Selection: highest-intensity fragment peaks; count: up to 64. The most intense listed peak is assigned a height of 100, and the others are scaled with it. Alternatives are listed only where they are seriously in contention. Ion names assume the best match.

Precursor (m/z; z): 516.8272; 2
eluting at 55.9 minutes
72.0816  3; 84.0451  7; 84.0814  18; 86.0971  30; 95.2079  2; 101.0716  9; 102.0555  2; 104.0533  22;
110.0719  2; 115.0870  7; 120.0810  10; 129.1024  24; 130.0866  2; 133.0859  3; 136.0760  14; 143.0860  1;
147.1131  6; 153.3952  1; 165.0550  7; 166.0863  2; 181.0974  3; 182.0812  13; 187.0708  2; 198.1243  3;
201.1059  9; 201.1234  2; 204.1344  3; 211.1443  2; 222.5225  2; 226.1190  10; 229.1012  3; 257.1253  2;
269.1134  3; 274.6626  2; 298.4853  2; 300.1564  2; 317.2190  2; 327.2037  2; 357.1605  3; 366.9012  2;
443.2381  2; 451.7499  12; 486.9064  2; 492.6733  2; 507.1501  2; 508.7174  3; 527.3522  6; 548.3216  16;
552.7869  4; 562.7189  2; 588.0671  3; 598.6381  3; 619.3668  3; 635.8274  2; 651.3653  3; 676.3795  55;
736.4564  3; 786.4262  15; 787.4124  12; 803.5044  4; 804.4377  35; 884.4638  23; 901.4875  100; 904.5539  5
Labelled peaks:
147.11: y1
204.13: y2
317.22: y3
527.35: y5
803.50: y7
904.55: y8
129.10: y1-H2O
130.09: y1-NH3
84.08: immonium K-NH3
86.10: immonium L/I
136.08: immonium Y
Ranking:
1) KTLYPIIGK | fairly high, 90%
Modifications: none
Formula: C50H85N11O12
Mass error: +1.9 ppm
Explained intensity: 20%
Bonds covered: 6 of 8
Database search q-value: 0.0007
Source protein: ATP-binding cassette sub-family D member 2 (ABCD2, Q9UBJ2)
Location: 34-42
Protein's organism: Homo sapiens
Neutral mass: 1031.640 Da
Order taken from the database: L3-Y4, P5-I6
Further peaks fit a co-eluting peptide: MPQGAPRLY, 2+, precursor 516.77. Ions: y1 182.08, b2 229.10, b3 357.16, y4 548.32, y6 676.38, y7 804.44, y8 901.49

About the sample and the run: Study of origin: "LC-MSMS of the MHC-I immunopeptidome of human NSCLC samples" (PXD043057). Biological source: Homo sapiens. Experimental condition: material: lung tumor tissue; clinical group: non-small cell lung carcinoma; extract: MHC class I immunoprecipitation (W6/32), eluted peptides. Enzyme: none (no digestion step). Analysis was carried out on orbitrap.